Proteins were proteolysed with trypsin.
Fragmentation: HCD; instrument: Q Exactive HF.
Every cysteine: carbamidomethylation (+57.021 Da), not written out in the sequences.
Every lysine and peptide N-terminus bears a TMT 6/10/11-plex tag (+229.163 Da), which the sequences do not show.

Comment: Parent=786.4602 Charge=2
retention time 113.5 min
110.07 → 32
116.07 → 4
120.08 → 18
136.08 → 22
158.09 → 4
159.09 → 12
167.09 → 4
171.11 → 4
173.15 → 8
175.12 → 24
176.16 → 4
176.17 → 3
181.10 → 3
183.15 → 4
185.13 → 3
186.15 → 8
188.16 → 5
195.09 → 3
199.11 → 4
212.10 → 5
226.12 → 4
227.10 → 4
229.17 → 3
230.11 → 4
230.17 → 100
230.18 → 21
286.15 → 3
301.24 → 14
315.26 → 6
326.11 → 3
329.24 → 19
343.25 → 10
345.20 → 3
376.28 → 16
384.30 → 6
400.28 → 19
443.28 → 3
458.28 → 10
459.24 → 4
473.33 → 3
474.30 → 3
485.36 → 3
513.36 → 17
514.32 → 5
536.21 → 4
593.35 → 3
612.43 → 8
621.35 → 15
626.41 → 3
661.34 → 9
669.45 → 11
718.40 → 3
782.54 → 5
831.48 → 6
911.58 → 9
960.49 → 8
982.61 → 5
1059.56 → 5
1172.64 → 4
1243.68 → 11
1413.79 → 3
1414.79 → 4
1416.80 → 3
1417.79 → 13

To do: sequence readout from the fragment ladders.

At charge 2+, a precursor m/z of 786.4602 gives a neutral mass of 1570.906 Da.

y ladder as read from the C-terminus, with water plus a proton (19.018) as the base:
y1 175.12: +156.10 = R
y? 661.34: +486.22 = a stretch of undetermined residues
y? 960.49: +299.15 = a gap, perhaps L/I + W
y? 1059.56: +99.07 = V
y? 1172.64: +113.08 = L/I
y? 1243.68: +71.04 = A
Intact peptide (MH+) less the final y ion: 328.23 = V with the terminal +229.16

b ladder, read from the N-terminal end, beginning with a proton (1.007):
b1 329.24: +328.23 = V with the terminal +229.16
b2 400.28: +71.04 = A
b3 513.36: +113.08 = L/I
b4 612.43: +99.07 = V
b5 669.45: +57.02 = G
b6 782.54: +113.09 = L/I
b7 911.58: +129.04 = E
b8 982.61: +71.03 = A

Across the two ladders, b 982.61 to the complement of y 175.12: 415.19 = a stretch of undetermined residues

That gives VALVGLEA<415.19>R; these steps do not settle the rest. L = Leu or Ile.

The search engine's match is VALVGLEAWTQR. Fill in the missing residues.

415.19: WTQ, 415.186 by calculation
Total: 1570.903 Da calculated, 1570.906 Da from the precursor.

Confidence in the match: 99%
Peak assignments: 230.17 -> whole tag, 175.12 -> y1, 400.28 -> b2, 329.24 -> b1, 513.36 -> b3, 301.24 -> a1, 159.09 -> W immonium, 1243.68 -> y11, 669.45 -> b5, 661.34 -> y5, 911.58 -> b7, 960.49 -> y8, 612.43 -> b4, 982.61 -> b8, 782.54 -> b6, 1059.56 -> y9, 158.09 -> y1-NH3, 1172.64 -> y10, 286.15 -> y2-NH3, 485.36 -> a3